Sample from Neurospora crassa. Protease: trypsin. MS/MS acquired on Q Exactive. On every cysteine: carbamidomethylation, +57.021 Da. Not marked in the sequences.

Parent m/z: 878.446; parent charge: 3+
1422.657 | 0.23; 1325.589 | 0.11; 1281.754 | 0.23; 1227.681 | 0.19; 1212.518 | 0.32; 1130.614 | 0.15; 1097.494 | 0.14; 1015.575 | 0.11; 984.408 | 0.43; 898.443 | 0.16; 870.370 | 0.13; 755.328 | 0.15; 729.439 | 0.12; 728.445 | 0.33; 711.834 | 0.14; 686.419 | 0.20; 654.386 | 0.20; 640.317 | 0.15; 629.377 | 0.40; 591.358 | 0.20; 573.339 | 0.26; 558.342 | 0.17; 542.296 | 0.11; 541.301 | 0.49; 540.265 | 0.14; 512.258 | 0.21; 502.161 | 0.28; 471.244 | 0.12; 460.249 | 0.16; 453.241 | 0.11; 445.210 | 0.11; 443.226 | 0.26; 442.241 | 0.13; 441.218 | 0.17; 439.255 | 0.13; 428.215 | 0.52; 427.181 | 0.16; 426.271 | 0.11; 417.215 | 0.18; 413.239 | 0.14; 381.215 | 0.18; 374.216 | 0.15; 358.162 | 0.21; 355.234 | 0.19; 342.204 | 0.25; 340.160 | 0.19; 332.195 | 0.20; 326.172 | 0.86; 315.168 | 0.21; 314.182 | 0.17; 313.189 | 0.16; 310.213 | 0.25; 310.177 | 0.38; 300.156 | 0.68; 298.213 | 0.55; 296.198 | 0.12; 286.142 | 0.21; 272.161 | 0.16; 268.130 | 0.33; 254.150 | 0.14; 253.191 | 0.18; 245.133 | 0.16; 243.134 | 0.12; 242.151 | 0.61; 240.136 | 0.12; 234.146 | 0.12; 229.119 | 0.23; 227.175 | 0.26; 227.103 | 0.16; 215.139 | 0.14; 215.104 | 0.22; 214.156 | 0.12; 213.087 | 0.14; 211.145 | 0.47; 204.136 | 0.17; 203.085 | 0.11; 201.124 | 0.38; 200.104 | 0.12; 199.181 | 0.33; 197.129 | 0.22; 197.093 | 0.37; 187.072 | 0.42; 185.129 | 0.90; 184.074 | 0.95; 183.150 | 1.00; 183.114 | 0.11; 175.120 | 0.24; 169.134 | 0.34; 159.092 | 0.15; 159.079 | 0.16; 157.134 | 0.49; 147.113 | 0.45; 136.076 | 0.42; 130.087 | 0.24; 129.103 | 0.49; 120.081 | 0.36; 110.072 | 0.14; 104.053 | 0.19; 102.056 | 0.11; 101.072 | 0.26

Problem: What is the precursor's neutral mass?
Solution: Computed: 2632.316 Da. Method: (m/z − 1.00728) × 3.

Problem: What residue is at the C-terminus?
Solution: The residue is lysine (K).

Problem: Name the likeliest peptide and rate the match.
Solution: DALQIIEDISLPIDINDDQAMYK
Chance of being right: 0.90
Also possible: none

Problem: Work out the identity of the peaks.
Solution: [(326.172, "internal-PID"), (300.156, "b3"), (428.215, "b4"), (541.301, "b5"), (129.103, "y1-H2O"), (147.113, "y1"), (984.408, "y8"), (187.072, "b2"), (136.076, "immonium Y"), (310.177, "y2"), (1212.518, "y10"), (101.072, "immonium Q"), (342.204, "internal-IDI"), (130.087, "y1-NH3"), (1422.657, "y12"), (358.162, "internal-IED"), (512.258, "y4"), (654.386, "b6"), (355.234, "internal-LQI"), (104.053, "immonium M"), (441.218, "y3"), (898.443, "b8"), (427.181, "y7-NH3 2+"), (313.189, "internal-ALQ"), (159.079, "a2"), (272.161, "a3"), (640.317, "y5"), (1097.494, "y9"), (711.834, "y12 2+"), (870.370, "y7"), (439.255, "internal-LPID"), (471.244, "internal-IIED"), (426.271, "internal-ALQI"), (1325.589, "y11"), (102.056, "immonium E")]